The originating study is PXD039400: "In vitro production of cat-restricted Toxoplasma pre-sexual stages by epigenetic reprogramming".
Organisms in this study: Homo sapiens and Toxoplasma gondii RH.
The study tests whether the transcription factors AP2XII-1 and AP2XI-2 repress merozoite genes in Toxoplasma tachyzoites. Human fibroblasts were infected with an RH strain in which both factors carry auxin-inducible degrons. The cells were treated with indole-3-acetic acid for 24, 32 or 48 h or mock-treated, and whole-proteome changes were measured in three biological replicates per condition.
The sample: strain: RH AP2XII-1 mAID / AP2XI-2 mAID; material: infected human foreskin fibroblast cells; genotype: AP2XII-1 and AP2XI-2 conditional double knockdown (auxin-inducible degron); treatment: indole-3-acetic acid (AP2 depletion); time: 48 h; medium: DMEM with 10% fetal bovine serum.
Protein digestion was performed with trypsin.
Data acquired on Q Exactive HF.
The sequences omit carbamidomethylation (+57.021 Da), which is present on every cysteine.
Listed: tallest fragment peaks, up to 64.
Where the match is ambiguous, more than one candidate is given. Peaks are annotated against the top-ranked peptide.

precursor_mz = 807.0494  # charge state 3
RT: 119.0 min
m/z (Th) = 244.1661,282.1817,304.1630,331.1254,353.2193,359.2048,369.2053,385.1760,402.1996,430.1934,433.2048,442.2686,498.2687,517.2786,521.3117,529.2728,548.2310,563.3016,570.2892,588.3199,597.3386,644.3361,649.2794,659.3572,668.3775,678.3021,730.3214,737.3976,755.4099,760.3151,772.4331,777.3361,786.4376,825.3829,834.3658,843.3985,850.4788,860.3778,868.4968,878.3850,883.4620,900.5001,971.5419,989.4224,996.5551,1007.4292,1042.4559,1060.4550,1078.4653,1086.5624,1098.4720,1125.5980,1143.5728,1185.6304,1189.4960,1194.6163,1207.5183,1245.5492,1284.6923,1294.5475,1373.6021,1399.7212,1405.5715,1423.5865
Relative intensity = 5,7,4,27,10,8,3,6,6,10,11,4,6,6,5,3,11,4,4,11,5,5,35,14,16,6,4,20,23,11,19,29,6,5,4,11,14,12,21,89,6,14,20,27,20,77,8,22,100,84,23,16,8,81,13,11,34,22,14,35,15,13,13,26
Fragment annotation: 304.1630 is y2; 433.2048 is y3; 548.2310 is y4; 649.2794 is y5; 777.3361 is y6; 878.3850 is y7; 1007.4292 is y8; 1078.4653 is y9; 1207.5183 is y10; 1294.5475 is y11; 1423.5865 is y12; 282.1817 is b3; 353.2193 is b4; 521.3117 is b6; 668.3775 is b7; 755.4099 is b8; 868.4968 is b9; 996.5551 is b10; 1125.5980 is b11; 760.3151 is y6-NH3; 860.3778 is y7-H2O; 989.4224 is y8-H2O; 1060.4550 is y9-H2O; 1189.4960 is y10-H2O; 1405.5715 is y12-H2O; 737.3976 is b8-H2O; 850.4788 is b9-H2O; 1194.6163 is b12-H2O; 597.3386 is internal PLAPAF
Best candidate: APLAPAFSIQESEAETQTDEER (confidence 99%)
Modifications: none; Formula: C102H159N27O41; Precursor error: +3.2 ppm; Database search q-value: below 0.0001; Source protein: SAG-related sequence SRS48Q (TGRH88_038610, A0A7J6K071); Location: 97-118; Species: Toxoplasma gondii; Order taken from the database: A1-L3, P5-A6, E21-R22
Likely also present: TNDVVDAQLAACLPK, charge 2, m/z 807.91; its peaks: 244.1661 is y2; 331.1254 is b3; 430.1934 is b4; 517.2786 is y4; 588.3199 is y5; 659.3572 is y6; 900.5001 is y8; 971.5419 is y9; 1086.5624 is y10; 1185.6304 is y11; 1284.6923 is y12; 1399.7212 is y13